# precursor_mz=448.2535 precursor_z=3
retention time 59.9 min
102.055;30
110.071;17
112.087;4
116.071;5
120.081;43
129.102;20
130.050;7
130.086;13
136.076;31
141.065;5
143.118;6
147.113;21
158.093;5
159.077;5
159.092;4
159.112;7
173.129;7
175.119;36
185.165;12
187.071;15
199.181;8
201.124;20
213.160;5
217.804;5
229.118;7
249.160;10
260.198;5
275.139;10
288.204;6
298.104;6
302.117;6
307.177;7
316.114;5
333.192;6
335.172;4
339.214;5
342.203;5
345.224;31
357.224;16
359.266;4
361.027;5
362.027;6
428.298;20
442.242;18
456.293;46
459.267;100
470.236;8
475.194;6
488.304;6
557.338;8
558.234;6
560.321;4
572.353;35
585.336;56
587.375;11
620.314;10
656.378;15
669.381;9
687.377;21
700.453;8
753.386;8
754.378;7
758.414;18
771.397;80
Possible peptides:
#1 RLSVEADINGLR 0.99
Elemental formula: C56H99N19O19
Error: +1.6 ppm
Share of listed intensity explained: 63%
Backbone bonds with an ion: 9 of 11
Taxon: Homo sapiens
Termini: one end was not made by the enzyme
Peak assignments: {"E immonium": 102.055, "R-NH3 immonium": 112.087, "y1-NH3": 158.093, "int AD-CO": 159.077, "int LS-CO": 173.129, "y1": 175.119, "int AD": 187.071, "int LS": 201.124, "int VE": 229.118, "y2": 288.204, "int EAD-H2O": 298.104, "int EAD": 316.114, "b3-H2O": 339.214, "y3": 345.224, "b3": 357.224, "a4": 428.298, "b4": 456.293, "y4": 459.267, "a5": 557.338, "y5": 572.353, "b5": 585.336, "b6": 656.378, "y6": 687.377, "b7-H2O": 753.386, "b7-NH3": 754.378, "y7": 758.414, "b7": 771.397}

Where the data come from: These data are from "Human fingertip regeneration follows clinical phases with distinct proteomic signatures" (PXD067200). The analysed material came from Homo sapiens. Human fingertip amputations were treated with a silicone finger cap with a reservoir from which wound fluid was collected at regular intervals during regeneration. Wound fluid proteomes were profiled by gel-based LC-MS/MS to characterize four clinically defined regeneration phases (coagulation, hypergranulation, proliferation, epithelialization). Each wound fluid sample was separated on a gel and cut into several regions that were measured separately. Sample details: material: wound fluid; clinical group: fingertip amputation wound; treatment: silicone finger cap. Peptides were generated by digestion with trypsin. Spectra from Q Exactive HF.